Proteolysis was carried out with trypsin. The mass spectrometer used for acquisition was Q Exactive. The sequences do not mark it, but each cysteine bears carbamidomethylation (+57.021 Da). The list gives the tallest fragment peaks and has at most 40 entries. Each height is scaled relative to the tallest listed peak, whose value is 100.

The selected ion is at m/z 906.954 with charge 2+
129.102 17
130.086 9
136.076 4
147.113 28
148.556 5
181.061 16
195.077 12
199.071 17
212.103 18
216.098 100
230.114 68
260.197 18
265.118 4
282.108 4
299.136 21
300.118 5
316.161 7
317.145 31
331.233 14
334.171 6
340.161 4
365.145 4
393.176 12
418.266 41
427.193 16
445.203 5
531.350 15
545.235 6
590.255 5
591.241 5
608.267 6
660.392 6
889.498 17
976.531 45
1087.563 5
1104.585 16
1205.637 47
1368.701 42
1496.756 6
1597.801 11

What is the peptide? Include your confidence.
SQTQYTQSTQEISALK
Assignment confidence: confident, 99%

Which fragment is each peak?
y1 (147.113), y2 (260.197), y3 (331.233), y4 (418.266), y5 (531.350), y6 (660.392), y8 (889.498), y9 (976.531), y10 (1104.585), y11 (1205.637), y12 (1368.701), y13 (1496.756), y14 (1597.801), b2 (216.098), b3 (317.145), b4 (445.203), b5 (608.267), y1-18 (129.102), y1-17 (130.086), y10-17 (1087.563), b2-17 (199.071), b3-18 (299.136), b3-17 (300.118), b4-18 (427.193), b5-18 (590.255), b5-17 (591.241), internal QT-18 (212.103), internal QT (230.114), internal YT (265.118), internal TQY (393.176), immonium Y (136.076)

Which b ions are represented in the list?
b2, b3, b4 and b5.

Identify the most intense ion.
Peak m/z 216.098 -> b2: the first 2 residues (SQ), charge 1+.